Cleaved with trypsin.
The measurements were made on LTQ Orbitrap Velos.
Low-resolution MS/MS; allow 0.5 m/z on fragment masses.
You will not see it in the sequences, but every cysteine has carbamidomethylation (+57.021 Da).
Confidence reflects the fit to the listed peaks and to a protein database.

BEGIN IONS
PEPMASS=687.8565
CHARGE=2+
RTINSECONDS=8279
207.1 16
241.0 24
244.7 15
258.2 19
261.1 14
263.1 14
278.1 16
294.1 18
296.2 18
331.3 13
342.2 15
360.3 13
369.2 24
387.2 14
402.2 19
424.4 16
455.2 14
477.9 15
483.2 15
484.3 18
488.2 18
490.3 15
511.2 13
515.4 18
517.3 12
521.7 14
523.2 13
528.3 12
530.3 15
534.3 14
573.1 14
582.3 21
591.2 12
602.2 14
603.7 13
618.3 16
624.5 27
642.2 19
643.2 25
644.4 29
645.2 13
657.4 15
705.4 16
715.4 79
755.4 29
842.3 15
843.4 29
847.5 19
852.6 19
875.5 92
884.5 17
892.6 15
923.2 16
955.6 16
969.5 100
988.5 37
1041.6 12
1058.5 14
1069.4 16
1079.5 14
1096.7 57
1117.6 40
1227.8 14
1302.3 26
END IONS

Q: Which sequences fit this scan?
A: QEELCAELAALK, probability 99%

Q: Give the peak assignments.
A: 331.3: y_3+, 402.2: y_4+, 515.4: y_5+, 644.4: y_6+, 715.4: y_7+, 875.5: y_8+, 988.5: y_9+, 1117.6: y_10+, 258.2: b_2+, 387.2: b_3+, 241.0: b_2-NH3+, 369.2: b_3-H2O+, 483.2: b_4-NH3+, 642.2: b_5-H2O+, 643.2: b_5-NH3+, 842.3: b_7-H2O+, 843.4: b_7-NH3+, 645.2: y_6+ isotope

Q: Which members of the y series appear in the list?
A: y3, y4, y5, y6, y7, y8, y9 and y10.

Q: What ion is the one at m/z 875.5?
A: The ion y_8+ gives the peak at m/z 875.5; it corresponds to the last 8 residues (CAELAALK), charge 1+.

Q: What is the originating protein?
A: Kinesin-like protein (LdCL_300008600, A0A3Q8IBS7), residues 521 to 532 (other genes whose proteins hold it: 2).